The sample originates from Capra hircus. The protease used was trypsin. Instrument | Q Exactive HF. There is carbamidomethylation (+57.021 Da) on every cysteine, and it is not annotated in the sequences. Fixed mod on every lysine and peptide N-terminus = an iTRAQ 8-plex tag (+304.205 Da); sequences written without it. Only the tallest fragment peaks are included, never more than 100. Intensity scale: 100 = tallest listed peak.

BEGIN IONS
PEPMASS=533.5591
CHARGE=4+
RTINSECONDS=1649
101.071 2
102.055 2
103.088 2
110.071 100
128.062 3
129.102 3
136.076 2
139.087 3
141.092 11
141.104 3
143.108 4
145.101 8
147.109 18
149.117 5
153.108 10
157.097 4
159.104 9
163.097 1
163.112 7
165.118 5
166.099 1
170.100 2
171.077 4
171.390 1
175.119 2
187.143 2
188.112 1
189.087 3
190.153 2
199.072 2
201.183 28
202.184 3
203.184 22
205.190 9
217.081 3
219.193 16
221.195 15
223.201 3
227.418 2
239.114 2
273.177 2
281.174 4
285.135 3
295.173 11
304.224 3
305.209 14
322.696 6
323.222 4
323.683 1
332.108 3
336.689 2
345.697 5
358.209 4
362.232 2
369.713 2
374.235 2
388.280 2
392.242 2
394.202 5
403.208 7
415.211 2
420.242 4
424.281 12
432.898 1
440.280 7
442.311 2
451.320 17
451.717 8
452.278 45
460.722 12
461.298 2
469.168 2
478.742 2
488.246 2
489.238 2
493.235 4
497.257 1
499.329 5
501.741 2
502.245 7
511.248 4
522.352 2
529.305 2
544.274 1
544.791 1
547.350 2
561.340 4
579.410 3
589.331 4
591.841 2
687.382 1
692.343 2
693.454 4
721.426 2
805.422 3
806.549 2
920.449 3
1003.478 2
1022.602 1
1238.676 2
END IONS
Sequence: FHTDDTINKK
Probability: 99%
Monoisotopic mass: 2130.2201 Da; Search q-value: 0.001; Order not fixed by the main ion series: none
Fragment ions: imm. H = 110.071; b(1) = 452.278; y(1) = 451.320; b(5)²⁺ = 460.722; a(1) = 424.281; b(2)²⁺ = 295.173; b(5)-H2O²⁺ = 451.717; b(6)-H2O²⁺ = 502.245; b(4)²⁺ = 403.208; b(4)-H2O²⁺ = 394.202; b(3)²⁺ = 345.697; y(3)²⁺ = 499.329; a(2) = 561.340; b(2) = 589.331; b(6)²⁺ = 511.248; int TDD = 332.108; int TD-CO = 189.087; b(5) = 920.449; b(4) = 805.422; int TD = 217.081; b(6)-H2O = 1003.478; b(3)-H2O²⁺ = 336.689; int HTDD = 469.168; y(7)²⁺ = 721.426; y(2)²⁺ = 442.311; int HT = 239.114; int TD-H2O = 199.072; prec-NH3⁴⁺ = 529.305; int NK = 547.350